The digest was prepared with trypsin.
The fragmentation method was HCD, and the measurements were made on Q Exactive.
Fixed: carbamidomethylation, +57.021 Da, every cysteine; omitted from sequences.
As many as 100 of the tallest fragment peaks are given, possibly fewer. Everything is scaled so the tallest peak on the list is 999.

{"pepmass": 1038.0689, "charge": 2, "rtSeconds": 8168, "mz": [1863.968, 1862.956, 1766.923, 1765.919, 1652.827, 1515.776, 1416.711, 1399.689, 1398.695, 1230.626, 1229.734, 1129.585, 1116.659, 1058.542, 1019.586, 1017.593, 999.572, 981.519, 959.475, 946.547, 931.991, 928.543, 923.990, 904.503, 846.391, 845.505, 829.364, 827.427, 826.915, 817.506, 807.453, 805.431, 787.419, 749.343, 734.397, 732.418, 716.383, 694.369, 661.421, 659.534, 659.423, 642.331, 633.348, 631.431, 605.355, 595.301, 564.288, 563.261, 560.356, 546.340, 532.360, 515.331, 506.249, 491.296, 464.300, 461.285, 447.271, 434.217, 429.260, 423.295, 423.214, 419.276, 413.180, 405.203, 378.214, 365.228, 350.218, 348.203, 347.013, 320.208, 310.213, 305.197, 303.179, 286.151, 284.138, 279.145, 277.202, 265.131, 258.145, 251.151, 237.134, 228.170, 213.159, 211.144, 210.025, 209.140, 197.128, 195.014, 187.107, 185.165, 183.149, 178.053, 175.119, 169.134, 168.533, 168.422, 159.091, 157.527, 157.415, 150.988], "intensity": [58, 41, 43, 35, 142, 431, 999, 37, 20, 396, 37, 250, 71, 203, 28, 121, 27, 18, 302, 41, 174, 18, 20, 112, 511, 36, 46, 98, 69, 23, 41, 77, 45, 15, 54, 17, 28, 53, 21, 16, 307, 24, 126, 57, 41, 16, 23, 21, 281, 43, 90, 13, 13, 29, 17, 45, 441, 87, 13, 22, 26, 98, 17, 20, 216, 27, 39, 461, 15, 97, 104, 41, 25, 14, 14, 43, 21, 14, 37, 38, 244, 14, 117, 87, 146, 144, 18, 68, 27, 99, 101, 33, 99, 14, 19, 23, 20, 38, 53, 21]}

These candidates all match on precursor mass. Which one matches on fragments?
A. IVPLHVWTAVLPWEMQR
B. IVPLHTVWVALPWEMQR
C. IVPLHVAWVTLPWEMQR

Best fit: A
Ion matches (b and y): 28 for A, 22 for B and 22 for C.

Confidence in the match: 99%
Fragment assignments:
W immonium 159.09
int. VP-CO 169.13
y1 175.12
int. PL-CO 183.15
a2 185.17
int. VP 197.13
int. HV-CO 209.14
int. PL 211.14
b2 213.16
int. HV 237.13
int. LH 251.15
int. PW 284.14
y2-NH3 286.15
y2 303.18
b3 310.21
int. PLH 348.20
int. LHV 350.22
int. PWE 413.18
int. HVW 423.21
b4 423.30
y3 434.22
int. VPLH 447.27
a5 532.36
b5 560.36
y4 563.26
a6 631.43
int. PLHVW 633.35
b6 659.42
int. PLHVWT 734.40
y5 749.34
a7 817.51
y13^2 826.92
y6-NH3 829.36
b7 845.51
y6 846.39
b8-H2O 928.54
y15^2 931.99
b8 946.55
y7 959.48
y16^2 981.52
b9-H2O 999.57
b9 1017.59
y8 1058.54
b10 1116.66
y9 1129.59
b11 1229.73
y10 1230.63
y11-H2O 1398.70
y11-NH3 1399.69
y11 1416.71
y12 1515.78
y13 1652.83
y14 1765.92
y14 M+1 1766.92
y15 1862.96
y15 M+1 1863.97